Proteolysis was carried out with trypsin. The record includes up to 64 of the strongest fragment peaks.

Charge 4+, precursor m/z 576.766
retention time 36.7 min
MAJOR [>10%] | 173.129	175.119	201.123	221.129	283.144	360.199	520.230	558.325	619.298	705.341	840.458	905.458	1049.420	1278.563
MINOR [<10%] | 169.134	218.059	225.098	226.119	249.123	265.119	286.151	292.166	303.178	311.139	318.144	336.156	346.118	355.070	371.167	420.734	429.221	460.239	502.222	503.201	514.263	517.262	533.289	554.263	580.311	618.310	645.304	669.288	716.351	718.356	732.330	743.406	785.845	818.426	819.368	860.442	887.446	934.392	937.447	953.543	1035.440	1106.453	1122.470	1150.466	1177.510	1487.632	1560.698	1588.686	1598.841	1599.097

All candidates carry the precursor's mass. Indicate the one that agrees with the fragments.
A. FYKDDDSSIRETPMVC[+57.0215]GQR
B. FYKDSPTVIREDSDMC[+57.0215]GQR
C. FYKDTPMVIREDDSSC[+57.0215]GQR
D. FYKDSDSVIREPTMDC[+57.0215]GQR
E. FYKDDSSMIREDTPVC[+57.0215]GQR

E
The matched b and y ions number 8 for A, 6 for B, 6 for C, 6 for D and 10 for E.

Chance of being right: 0.99
Annotated peaks:
| m/z | ion |
|---|---|
| 175.119 | y1+ |
| 303.178 | y2+ |
| 360.199 | y3+ |
| 520.230 | y4+ |
| 619.298 | y5+ |
| 716.351 | y6+ |
| 311.139 | b2+ |
| 554.263 | b4+ |
| 669.288 | b5+ |
| 1588.686 | b13+ |
| 286.151 | y2-NH3+ |
| 502.222 | y4-H2O+ |
| 503.201 | y4-NH3+ |
| 785.845 | b13-H2O++ |
| 283.144 | a2+ |
| 1560.698 | a13+ |
| 346.118 | int. C[+57.0215]GQ |
| 514.263 | int. IRED |
Probably mixed in: TFSLSTGPSEK (2+), giving b2+ 249.123, b3+ 336.156, y4+ 460.239, y5+ 517.262, y6+ 618.310, y7+ 705.341, y8+ 818.426, y9+ 905.458